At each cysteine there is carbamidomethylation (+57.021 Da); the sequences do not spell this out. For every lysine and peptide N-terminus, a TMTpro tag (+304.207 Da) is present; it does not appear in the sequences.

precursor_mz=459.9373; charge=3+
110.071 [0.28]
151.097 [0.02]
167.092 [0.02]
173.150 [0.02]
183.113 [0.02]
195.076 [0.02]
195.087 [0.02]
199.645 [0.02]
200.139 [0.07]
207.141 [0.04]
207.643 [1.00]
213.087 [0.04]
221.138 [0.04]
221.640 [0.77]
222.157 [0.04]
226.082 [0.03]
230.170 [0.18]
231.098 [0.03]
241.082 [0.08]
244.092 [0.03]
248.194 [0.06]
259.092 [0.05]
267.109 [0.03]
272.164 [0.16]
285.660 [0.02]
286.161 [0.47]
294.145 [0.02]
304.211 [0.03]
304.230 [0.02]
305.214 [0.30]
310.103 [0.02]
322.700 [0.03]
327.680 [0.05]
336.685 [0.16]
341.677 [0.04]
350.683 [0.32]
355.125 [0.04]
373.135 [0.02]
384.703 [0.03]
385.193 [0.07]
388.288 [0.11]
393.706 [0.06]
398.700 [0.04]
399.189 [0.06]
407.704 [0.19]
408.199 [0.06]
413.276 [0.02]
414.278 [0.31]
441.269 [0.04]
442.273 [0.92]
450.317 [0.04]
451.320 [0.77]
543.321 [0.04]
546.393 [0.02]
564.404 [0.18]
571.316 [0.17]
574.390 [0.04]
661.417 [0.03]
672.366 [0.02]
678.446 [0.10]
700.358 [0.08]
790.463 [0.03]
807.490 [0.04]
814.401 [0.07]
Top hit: HEGIADK (0.25); or HEGLADK (0.25)
These differ only by I and L, which have the same mass.
Peak identities for the first candidate:
110.071  H immonium
221.640  b1(2+)
286.161  b2(2+)
305.214  intact tag
414.278  a1
442.273  b1
451.320  y1
543.321  a2
571.316  b2
790.463  y5-NH3
807.490  y5

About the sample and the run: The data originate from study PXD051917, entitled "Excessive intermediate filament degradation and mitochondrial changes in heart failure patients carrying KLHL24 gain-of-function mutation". organism=Homo sapiens. Digestion was done with trypsin. Instrument: Orbitrap Exploris 480 (fragmentation by HCD).